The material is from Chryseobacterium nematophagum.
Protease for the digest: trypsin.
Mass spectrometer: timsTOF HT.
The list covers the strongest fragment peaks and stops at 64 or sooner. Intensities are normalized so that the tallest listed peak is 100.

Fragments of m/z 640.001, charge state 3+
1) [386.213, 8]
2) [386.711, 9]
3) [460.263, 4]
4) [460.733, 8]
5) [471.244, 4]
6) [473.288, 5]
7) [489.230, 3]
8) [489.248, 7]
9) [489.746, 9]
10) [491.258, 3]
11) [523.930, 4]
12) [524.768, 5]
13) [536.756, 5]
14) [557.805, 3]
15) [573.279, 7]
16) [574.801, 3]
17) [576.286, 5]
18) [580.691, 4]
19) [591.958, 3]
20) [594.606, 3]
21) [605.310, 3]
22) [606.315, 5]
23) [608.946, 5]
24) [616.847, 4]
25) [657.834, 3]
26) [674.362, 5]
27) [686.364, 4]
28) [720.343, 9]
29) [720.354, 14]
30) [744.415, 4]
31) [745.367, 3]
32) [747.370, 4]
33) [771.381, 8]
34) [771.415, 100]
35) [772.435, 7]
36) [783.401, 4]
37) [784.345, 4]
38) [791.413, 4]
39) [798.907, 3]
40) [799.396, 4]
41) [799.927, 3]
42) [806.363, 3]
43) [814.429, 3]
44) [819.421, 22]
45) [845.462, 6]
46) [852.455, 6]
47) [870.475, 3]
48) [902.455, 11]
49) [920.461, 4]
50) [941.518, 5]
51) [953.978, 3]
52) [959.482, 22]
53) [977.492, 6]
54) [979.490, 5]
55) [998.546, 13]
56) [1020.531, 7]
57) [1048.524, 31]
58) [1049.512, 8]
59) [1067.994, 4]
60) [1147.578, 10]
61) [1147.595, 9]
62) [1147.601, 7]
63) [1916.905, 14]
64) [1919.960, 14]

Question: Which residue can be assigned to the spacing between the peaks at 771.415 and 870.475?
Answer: The peaks are 99.060 apart, matching valine (V) with residue mass 99.068.

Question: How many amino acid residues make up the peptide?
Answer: 17 amino acid residues.

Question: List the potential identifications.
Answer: {"RMEVGFVTGAVPVDWVR": 0.90}

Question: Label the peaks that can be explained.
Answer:
460.26  y3
674.36  y5
771.42  y6
386.21  y6(2+)
870.48  y7
941.52  y8
998.55  y9
573.28  b5
720.35  b6
819.42  b7
920.46  b8
460.73  b8(2+)
977.49  b9
489.25  b9(2+)
1048.52  b10
524.77  b10(2+)
1147.60  b11
491.26  y9-NH3(2+)
902.46  b8-H2O
959.48  b9-H2O
1020.53  a10

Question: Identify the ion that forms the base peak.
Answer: m/z 771.415 is identified as y6, representing the last 6 residues (PVDWVR), charge 1+.

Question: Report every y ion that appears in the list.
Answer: y3, y5, y6, y7, y8 and y9.

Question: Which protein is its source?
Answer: Phosphoribosylformylglycinamidine synthase (D1632_12975, A0A3M7L7D6), residues 409 to 425; number of other genes with the same peptide: 1.

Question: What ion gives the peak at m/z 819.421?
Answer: mz=819.421; ion=b7; description=the first 7 residues (RMEVGFV), charge 1+